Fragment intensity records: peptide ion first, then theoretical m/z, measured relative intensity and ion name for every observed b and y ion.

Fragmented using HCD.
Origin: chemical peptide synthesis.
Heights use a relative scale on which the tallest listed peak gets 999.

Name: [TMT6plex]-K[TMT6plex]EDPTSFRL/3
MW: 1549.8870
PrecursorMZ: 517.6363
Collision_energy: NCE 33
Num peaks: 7
294.218 10 b1++
358.739 30 b2++
416.252 999 b3++
515.303 20 b5++
558.819 40 b6++
632.353 20 b7++
720.404 200 y6

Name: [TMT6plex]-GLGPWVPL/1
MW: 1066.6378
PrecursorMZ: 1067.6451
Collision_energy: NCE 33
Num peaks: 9
229.155 40 y2
287.192 70 b1
328.223 10 y3
400.276 200 b2
457.297 250 b3
554.350 50 b4
611.355 20 y5
740.429 909 b5
839.498 999 b6

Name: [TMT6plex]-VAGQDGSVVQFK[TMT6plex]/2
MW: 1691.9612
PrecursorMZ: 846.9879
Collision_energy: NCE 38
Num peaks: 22
329.239 859 b1
376.276 559 y1
400.276 450 b2
457.297 300 b3
523.344 519 y2
585.356 350 b4
651.403 529 y3
700.383 999 b5
750.471 320 y4
757.404 90 b6
844.436 210 b7
849.540 70 y5
936.572 60 y6
943.505 220 b8
993.593 699 y7
1042.573 160 b9
1108.620 200 y8
1170.632 80 b10
1236.679 20 y9
1293.700 70 y10
1317.700 20 b11
1364.737 110 y11

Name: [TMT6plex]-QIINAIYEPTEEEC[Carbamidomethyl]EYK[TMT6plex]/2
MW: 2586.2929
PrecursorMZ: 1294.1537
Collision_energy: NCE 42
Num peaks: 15
358.229 999 b1
376.276 180 y1
471.313 500 b2
539.339 170 y2
584.397 260 b3
668.382 50 y3
698.440 420 b4
769.477 300 b5
828.412 70 y4
882.561 90 b6
957.455 30 y5
1045.624 30 b7
1086.497 20 y6
1174.667 20 b8
1413.641 30 y9

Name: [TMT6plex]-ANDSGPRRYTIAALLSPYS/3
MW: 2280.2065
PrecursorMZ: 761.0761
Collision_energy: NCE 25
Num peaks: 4
366.166 250 y3
530.277 999 b3
876.476 999 y16++
958.531 250 b16++

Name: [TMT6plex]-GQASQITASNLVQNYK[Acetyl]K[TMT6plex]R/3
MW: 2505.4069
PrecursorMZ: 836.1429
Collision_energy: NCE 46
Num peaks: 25
175.119 340 y1
287.192 340 b1
351.745 10 y3++
415.250 689 b2
486.287 579 b3
532.377 60 y2
554.327 20 y6++
573.319 529 b4
603.861 20 y7++
701.378 999 b5
702.482 30 y3
814.462 230 b6
865.546 40 y4
903.525 10 y13++
915.510 120 b7
979.589 40 y5
986.547 50 b8
1073.579 60 b9
1107.647 70 y6
1187.622 50 b10
1206.716 50 y7
1319.800 20 y8
1433.843 20 y9
1520.875 20 y10
1591.912 20 y11

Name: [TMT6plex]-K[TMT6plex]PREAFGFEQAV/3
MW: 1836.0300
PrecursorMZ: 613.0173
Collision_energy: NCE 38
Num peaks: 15
118.086 190 y1
189.123 190 y2
294.218 20 b1++
420.795 20 b3++
485.316 30 b4++
520.834 20 b5++
587.428 60 b1
594.369 40 b6++
622.879 310 b7++
696.414 380 b8++
760.935 999 b9++
824.964 430 b10++
860.483 50 b11++
1244.752 10 b7
1520.863 20 b9